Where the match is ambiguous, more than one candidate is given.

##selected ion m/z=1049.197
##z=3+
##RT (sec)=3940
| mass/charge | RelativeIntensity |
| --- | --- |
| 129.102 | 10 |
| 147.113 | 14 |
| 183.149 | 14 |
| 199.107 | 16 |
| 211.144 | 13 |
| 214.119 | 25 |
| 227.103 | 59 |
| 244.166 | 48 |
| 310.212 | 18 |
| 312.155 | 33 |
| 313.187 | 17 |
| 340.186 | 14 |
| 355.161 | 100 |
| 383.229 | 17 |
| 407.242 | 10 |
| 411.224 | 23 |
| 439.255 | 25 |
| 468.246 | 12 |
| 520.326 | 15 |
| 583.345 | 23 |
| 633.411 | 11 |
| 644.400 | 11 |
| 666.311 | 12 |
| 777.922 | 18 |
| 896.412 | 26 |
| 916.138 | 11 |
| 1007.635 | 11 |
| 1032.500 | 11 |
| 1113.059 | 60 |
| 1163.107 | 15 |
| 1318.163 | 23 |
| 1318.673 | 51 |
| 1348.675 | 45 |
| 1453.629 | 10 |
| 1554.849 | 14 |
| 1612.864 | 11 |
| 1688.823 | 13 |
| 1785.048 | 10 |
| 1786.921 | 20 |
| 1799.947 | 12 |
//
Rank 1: (carb)-LPEQPVDVPSEIADSSMTRPQELPELPK
Confidence in the match: 60%
Runners-up: none found
Observed mass: 3144.569 Da
Ion assignments:
ion	m/z
a1	129.102
y1	147.113
y2	244.166
int. PVD	312.155
int. ELP	340.186
int. PEQ	355.161
int. PVDV	411.224
int. PQEL	468.246
y5	583.345
int. PEQPVD	666.311
y20++	1113.059
y24++	1318.163
y24++ M+1	1318.673

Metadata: Taxon: Homo sapiens. Sample conditions: clinical group: histologically normal; time: adult; material: monocytes; extract: basic reversed-phase peptide fractionation; method: basic reversed-phase fractionation, LTQ Orbitrap Elite; fraction: 07. The digestion used trypsin. Dissociation method: HCD.